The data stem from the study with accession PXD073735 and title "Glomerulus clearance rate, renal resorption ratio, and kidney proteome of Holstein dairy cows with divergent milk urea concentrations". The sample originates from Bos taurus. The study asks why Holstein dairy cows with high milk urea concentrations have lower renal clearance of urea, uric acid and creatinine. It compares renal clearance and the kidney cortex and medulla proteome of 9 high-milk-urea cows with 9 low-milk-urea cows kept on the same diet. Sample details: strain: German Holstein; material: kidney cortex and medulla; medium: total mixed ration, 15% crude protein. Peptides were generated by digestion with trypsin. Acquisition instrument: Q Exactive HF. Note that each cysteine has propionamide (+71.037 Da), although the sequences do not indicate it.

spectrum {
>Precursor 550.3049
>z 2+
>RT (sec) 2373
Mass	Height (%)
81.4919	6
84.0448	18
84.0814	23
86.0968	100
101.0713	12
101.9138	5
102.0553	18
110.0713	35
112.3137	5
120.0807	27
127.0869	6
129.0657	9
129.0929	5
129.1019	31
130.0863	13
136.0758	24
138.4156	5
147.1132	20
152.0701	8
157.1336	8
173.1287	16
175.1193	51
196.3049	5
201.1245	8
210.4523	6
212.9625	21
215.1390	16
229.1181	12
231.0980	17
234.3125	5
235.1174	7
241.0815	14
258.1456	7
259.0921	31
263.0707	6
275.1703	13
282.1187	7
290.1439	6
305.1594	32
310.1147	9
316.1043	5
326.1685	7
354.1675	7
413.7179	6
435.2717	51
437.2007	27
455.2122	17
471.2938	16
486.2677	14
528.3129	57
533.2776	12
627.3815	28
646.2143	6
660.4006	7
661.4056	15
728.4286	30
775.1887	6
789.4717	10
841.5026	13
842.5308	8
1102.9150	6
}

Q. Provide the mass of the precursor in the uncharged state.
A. Mass (neutral) 1098.595 Da, computed as (m/z − 1.00728) × 2.

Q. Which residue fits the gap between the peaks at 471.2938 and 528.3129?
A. It works out to 57.0191, which fits glycine (G) (residue mass 57.0215).

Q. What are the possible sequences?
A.
1. EEITVGPVQK	99%

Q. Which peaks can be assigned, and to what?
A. 86.10 is Imm-L/I, 528.31 is y5, 259.09 is b2, 129.10 is y1-H2O, 728.43 is y7, 627.38 is y6, 84.08 is Imm-K-NH3, 147.11 is y1, 84.04 is Imm-E-H2O, 102.06 is a1, 455.21 is b4-H2O, 231.10 is a2, 471.29 is y4, 241.08 is b2-H2O, 275.17 is y2, 130.09 is y1-NH3, 101.07 is Imm-Q, 258.15 is y2-NH3, 354.17 is b3-H2O

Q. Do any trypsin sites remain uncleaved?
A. It has none.